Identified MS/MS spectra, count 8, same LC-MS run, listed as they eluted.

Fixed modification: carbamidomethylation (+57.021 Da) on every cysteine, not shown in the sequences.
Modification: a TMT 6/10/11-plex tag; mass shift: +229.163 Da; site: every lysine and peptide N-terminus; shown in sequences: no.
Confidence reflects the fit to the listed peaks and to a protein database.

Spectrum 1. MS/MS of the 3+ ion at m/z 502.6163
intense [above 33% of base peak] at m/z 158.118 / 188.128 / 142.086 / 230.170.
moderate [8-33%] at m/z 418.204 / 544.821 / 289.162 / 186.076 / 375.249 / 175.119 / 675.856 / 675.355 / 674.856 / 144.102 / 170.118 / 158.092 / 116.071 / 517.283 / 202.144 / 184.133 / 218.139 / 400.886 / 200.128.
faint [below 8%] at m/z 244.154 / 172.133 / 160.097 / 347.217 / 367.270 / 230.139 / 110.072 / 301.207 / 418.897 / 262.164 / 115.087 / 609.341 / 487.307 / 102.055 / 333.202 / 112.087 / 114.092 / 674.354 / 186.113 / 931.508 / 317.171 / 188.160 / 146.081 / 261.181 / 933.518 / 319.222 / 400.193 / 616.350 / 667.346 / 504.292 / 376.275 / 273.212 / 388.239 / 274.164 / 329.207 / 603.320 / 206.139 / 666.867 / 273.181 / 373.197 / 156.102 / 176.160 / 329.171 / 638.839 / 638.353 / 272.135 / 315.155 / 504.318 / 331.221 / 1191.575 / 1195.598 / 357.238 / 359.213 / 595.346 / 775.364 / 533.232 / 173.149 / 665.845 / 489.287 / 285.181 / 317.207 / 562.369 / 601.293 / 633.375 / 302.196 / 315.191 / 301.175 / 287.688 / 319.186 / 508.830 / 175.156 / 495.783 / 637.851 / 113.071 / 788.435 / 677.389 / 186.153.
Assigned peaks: {"102.055": "immonium E", "112.087": "immonium R-NH3", "158.092": "y1-NH3", "175.119": "y1", "230.170": "cleaved tag", "272.135": "y3-NH3", "273.212": "a1", "289.162": "y3", "301.207": "b1", "388.239": "b2", "400.193": "y4-H2O", "418.204": "y4", "487.307": "b5 2+", "489.287": "a3", "517.283": "b3", "533.232": "y5", "544.821": "b6 2+", "603.320": "y9 2+", "609.341": "b7 2+", "616.350": "b4", "637.851": "b8 2+"}
Top candidate: ASEVKDEGGR
Estimated confidence: confident, 99%

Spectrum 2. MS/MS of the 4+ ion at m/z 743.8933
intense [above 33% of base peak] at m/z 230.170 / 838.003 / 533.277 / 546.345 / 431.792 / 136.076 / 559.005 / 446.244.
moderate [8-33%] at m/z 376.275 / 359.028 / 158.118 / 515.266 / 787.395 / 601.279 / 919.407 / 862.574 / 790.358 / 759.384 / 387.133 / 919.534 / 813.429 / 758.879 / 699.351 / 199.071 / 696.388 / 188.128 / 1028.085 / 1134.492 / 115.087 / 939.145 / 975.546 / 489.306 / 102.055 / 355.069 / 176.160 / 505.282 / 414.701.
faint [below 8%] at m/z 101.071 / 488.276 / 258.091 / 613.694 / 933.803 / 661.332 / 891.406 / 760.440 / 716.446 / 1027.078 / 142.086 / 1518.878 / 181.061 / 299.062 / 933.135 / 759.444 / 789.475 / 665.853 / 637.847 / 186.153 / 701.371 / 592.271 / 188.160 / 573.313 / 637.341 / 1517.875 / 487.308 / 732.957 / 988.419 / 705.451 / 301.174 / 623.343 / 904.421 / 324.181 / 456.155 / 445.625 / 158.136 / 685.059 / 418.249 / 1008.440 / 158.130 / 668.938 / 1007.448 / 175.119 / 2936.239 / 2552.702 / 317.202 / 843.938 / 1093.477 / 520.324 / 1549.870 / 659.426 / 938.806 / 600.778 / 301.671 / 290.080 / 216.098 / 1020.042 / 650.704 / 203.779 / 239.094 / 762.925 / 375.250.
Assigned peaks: {"101.071": "immonium Q", "102.055": "immonium E", "136.076": "immonium Y", "216.098": "internal SQ", "230.170": "cleaved tag", "258.091": "internal PC", "290.080": "internal CE", "317.202": "b1", "376.275": "y1", "387.133": "internal PCE", "418.249": "a2", "431.792": "y3 2+", "445.625": "y5 3+", "446.244": "b2", "487.308": "y2-H2O", "489.306": "y4 2+", "505.282": "a3", "515.266": "b3-H2O", "533.277": "b3", "559.005": "y8 3+", "659.426": "y5-NH3 2+", "685.059": "y11 3+", "789.475": "y7 2+", "790.358": "b5", "813.429": "internal PNEKD", "838.003": "y8 2+", "862.574": "y3", "891.406": "a6", "919.407": "b6", "919.534": "y9 2+", "988.419": "b7-H2O", "1027.078": "y11 2+", "1134.492": "b8"}
Top candidate: SESPCESQYPNEKDKEK selected as M+1
Estimated confidence: confident, 99%

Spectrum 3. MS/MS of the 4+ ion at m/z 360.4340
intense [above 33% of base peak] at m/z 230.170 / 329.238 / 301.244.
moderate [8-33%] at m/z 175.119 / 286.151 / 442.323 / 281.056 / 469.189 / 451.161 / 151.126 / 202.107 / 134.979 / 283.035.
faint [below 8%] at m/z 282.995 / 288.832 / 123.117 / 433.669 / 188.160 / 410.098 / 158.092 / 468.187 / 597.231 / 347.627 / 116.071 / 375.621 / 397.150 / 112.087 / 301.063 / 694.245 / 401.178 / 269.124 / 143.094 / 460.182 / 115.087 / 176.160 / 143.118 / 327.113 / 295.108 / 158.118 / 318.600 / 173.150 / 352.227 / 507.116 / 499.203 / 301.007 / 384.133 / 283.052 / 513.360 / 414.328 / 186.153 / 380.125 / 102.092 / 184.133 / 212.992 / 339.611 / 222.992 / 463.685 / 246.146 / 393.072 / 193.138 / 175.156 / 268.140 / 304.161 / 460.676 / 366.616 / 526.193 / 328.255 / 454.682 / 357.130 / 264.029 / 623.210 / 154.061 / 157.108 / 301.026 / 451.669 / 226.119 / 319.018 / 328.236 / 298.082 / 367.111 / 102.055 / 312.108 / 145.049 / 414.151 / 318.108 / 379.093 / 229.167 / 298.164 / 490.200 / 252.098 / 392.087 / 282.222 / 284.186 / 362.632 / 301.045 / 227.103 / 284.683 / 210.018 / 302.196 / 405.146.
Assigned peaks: {"102.055": "immonium E", "112.087": "immonium R-NH3", "157.108": "y1-H2O", "158.092": "y1-NH3", "175.119": "y1", "230.170": "cleaved tag", "286.151": "y2-H2O", "301.244": "a1", "304.161": "y2", "329.238": "b1", "357.130": "y5 2+", "392.087": "internal NQE[Cation:Ca]-H2O", "401.178": "y3-NH3", "405.146": "y6-H2O 2+", "410.098": "internal NQE[Cation:Ca]", "414.151": "y6 2+", "414.328": "a2", "442.323": "b2", "454.682": "y7-H2O 2+", "463.685": "y7 2+", "490.200": "y8-H2O 2+", "499.203": "y8 2+", "513.360": "b3"}
Top candidate: VLAVNQENER with a calcium ion in place of two protons (+37.947 Da); the site is not settled
Estimated confidence: fairly confident, 90%

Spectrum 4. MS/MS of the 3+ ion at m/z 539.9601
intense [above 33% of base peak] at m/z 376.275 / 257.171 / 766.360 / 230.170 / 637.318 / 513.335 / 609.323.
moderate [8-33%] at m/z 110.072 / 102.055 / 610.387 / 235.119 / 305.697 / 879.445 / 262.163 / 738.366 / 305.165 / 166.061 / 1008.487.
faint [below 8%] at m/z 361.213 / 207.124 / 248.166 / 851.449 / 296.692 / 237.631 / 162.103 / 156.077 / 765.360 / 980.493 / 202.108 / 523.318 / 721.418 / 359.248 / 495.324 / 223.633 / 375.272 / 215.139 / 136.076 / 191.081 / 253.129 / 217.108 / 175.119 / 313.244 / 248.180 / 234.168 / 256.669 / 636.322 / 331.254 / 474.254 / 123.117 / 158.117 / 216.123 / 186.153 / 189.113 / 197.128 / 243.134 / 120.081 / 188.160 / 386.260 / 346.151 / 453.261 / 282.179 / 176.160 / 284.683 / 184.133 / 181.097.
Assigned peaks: {"102.055": "immonium E", "110.072": "immonium H", "120.081": "immonium F", "136.076": "immonium Y", "207.124": "internal PH-CO", "215.139": "internal EL-CO", "230.170": "cleaved tag", "235.119": "internal PH", "243.134": "internal EL", "257.171": "y2 2+", "305.697": "y3 2+", "359.248": "y1-NH3", "361.213": "y4-H2O 2+", "376.275": "y1", "474.254": "b2", "495.324": "y2-H2O", "513.335": "y2", "609.323": "a3", "610.387": "y3", "637.318": "b3", "721.418": "y4-H2O", "738.366": "a4", "766.360": "b4", "851.449": "a5", "879.445": "b5", "980.493": "a6", "1008.487": "b6"}
Top candidate: D[Dehydrated]FYELEPHK
Estimated confidence: fairly confident, 90%

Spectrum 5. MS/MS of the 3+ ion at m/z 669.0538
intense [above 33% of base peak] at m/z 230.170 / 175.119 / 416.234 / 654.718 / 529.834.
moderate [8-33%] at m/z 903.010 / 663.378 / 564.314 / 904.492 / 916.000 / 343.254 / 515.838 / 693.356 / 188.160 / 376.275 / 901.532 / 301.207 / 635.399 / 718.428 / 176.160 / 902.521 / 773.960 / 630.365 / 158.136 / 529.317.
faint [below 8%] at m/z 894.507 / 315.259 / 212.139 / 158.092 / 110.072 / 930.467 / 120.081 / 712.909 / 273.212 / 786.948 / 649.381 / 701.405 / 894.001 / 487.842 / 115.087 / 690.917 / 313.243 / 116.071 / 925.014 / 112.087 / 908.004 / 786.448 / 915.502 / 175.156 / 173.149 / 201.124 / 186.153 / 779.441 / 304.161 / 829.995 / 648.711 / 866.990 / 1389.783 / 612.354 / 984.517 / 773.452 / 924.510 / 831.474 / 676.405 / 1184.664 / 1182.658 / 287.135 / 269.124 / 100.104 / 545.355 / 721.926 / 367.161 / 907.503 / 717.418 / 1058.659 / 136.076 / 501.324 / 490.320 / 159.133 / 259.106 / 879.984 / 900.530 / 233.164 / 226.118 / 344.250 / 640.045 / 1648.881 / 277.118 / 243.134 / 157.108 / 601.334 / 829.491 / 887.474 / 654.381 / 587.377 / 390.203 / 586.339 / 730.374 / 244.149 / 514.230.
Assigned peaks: {"112.087": "immonium R-NH3", "120.081": "immonium F", "157.108": "y1-H2O", "158.092": "y1-NH3", "175.119": "y1", "230.170": "cleaved tag", "273.212": "a1", "287.135": "y2-NH3", "301.207": "b1", "304.161": "y2", "390.203": "internal EFI", "416.234": "b2", "501.324": "a3", "529.317": "b3", "529.834": "b6 2+", "564.314": "y4", "612.354": "b4-H2O", "630.365": "b4", "663.378": "precursor-NH3 3+", "693.356": "y5", "701.405": "b5", "712.909": "b9-NH3 2+", "786.448": "b10-NH3 2+", "786.948": "y11-NH3 2+", "907.503": "b12-NH3 2+", "908.004": "b12-NH3 2+ 13C", "930.467": "y7-NH3", "1058.659": "b6"}
Top candidate: ADITAKPR[Deamidated]EFIER
Estimated confidence: fairly confident, 90%

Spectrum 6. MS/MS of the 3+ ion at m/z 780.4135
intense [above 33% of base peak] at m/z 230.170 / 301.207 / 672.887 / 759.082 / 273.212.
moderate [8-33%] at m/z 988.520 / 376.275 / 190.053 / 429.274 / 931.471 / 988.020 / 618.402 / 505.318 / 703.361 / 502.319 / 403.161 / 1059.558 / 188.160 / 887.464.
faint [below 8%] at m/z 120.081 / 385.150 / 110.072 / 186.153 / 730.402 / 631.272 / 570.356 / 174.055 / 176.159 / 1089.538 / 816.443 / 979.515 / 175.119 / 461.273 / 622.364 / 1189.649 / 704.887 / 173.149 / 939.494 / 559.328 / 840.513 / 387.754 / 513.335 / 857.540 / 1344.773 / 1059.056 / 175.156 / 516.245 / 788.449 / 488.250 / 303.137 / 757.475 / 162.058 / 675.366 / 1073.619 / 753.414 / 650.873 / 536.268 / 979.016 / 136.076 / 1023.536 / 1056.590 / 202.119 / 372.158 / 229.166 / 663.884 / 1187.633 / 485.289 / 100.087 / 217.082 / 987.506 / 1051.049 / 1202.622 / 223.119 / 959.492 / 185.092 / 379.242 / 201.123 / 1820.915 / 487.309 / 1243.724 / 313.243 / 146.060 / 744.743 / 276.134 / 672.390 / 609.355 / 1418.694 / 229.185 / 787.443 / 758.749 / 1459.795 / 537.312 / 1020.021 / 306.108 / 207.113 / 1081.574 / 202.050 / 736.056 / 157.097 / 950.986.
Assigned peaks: {"230.170": "cleaved tag", "273.212": "a1", "301.207": "b1", "376.275": "y1", "379.242": "y4-NH3 2+", "385.150": "internal PSW[Dioxidation]-H2O", "387.754": "y4 2+", "403.161": "internal PSW[Dioxidation]", "429.274": "y5-CH4SO 2+", "461.273": "y5 2+", "485.289": "b3", "487.309": "y2-H2O", "505.318": "y2", "516.245": "internal PSW[Dioxidation]I", "618.402": "y3", "631.272": "internal PSW[Dioxidation]ID", "672.887": "y10-CH4SO 2+", "675.366": "a4", "703.361": "b4", "704.887": "y10 2+", "757.475": "y4-NH3", "759.082": "precursor-CH4SO 3+", "788.449": "a5", "816.443": "b5", "857.540": "y5-CH4SO", "931.471": "b6", "988.020": "y15-CH4SO 2+", "988.520": "y15-CH4SO 2+ 13C", "1020.021": "y15 2+", "1073.619": "y7-CH4SO", "1089.538": "b8", "1202.622": "b9", "1243.724": "y9-CH4SO", "1344.773": "y10-CH4SO", "1418.694": "b11", "1459.795": "y11-CH4SO"}
Top candidate: APSW[Dioxidation]IDTGLSEM[Oxidation]RLEK
Estimated confidence: fairly confident, 90%

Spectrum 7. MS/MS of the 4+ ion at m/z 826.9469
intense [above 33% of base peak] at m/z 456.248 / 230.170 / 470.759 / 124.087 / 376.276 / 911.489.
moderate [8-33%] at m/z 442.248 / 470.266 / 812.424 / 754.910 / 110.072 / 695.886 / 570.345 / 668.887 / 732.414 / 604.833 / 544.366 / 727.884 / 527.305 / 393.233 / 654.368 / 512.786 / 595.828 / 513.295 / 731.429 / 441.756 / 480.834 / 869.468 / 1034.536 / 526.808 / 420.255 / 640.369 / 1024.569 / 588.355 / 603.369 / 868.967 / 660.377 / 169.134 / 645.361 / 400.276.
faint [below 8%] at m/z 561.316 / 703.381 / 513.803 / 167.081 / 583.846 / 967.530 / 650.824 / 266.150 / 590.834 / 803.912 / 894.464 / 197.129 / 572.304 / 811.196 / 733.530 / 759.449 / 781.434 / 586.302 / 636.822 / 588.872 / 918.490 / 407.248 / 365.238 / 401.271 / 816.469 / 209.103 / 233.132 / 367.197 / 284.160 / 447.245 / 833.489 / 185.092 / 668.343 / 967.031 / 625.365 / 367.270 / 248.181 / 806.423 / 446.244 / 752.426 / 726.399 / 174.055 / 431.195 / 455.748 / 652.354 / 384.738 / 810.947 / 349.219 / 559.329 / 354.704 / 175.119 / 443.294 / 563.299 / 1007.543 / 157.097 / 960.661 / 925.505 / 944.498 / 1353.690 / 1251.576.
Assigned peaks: {"230.170": "cleaved tag", "266.150": "internal PSV-H2O", "284.160": "internal PSV", "354.704": "b5-NH3 2+", "367.270": "y2 2+", "376.276": "y1", "431.195": "internal PSVM[Oxidation]", "443.294": "b2", "447.245": "b7-H2O 2+", "456.248": "b7 2+", "480.834": "y4 2+", "512.786": "b8 2+", "561.316": "b9 2+", "588.872": "y6 2+", "595.828": "b10-H2O 2+", "604.833": "b10 2+", "645.361": "b11-H2O 2+", "654.368": "b11 2+", "660.377": "y7-NH3 2+", "668.887": "y7 2+", "726.399": "y8 2+", "727.884": "b12 2+", "733.530": "y2", "754.910": "y9 2+", "803.912": "y10-NH3 2+", "812.424": "y10 2+", "868.967": "y11 2+", "869.468": "y11 2+ 13C", "894.464": "b7-NH3", "911.489": "b7", "925.505": "y12 2+", "960.661": "y4", "1007.543": "b8-NH3", "1024.569": "b8"}
Top candidate: GRPNAADLPSVM[Oxidation]LLN[Deamidated]GDCSENLKK selected as M+1
Estimated confidence: fairly confident, 90%

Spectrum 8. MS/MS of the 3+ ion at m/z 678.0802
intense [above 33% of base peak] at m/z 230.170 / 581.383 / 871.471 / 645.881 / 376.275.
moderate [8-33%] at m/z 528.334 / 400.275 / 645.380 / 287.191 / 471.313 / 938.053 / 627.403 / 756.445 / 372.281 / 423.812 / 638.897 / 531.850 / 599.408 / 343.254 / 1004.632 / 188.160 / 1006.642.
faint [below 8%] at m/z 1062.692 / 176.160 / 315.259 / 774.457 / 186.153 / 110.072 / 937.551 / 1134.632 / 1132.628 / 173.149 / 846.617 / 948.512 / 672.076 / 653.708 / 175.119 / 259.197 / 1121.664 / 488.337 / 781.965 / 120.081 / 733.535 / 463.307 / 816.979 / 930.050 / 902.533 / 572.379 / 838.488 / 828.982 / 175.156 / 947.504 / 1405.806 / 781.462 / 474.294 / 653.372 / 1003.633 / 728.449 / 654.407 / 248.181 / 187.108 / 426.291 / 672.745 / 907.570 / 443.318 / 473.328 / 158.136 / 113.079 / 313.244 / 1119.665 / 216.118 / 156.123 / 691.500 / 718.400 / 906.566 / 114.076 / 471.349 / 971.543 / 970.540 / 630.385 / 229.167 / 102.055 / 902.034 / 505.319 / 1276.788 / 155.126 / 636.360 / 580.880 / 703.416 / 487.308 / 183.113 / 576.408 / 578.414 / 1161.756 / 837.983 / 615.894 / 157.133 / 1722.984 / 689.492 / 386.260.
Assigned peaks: {"102.055": "immonium E", "187.108": "internal VS", "230.170": "cleaved tag", "259.197": "a1", "287.191": "b1", "372.281": "a2", "376.275": "y1", "400.275": "b2", "423.812": "y3 2+", "443.318": "a3", "471.313": "b3", "471.349": "internal LK", "488.337": "y4 2+", "528.334": "b4", "531.850": "y5 2+", "572.379": "y6-H2O 2+", "581.383": "y6 2+", "599.408": "a5", "627.403": "b5", "630.385": "y7-NH3 2+", "638.897": "y7 2+", "672.076": "precursor-H2O 3+", "703.416": "y8 2+", "728.449": "a6", "733.535": "y2", "756.445": "b6", "781.462": "y10 2+", "781.965": "y10 2+ 13C", "816.979": "y11 2+", "828.982": "b12 2+", "846.617": "y3", "871.471": "b7", "970.540": "b8", "971.543": "b8 13C", "1062.692": "y5", "1161.756": "y6", "1276.788": "y7"}
Top candidate: GLAGVEN[Deamidated]VSELKK
Estimated confidence: confident, 99%

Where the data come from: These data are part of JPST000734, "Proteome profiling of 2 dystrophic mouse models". The biological source of the sample is Mus musculus. Sample details: strain: C57BL/6 background; material: tibialis anterior muscle; health: mixed: healthy and Duchenne muscular dystrophy models; multiplexed genotypes: wild type, mdx, mdx52 (3 mice each); fraction: IEF fraction 59. The peptides result from digestion with trypsin. Fragmentation was carried out by HCD, with Q Exactive as the instrument.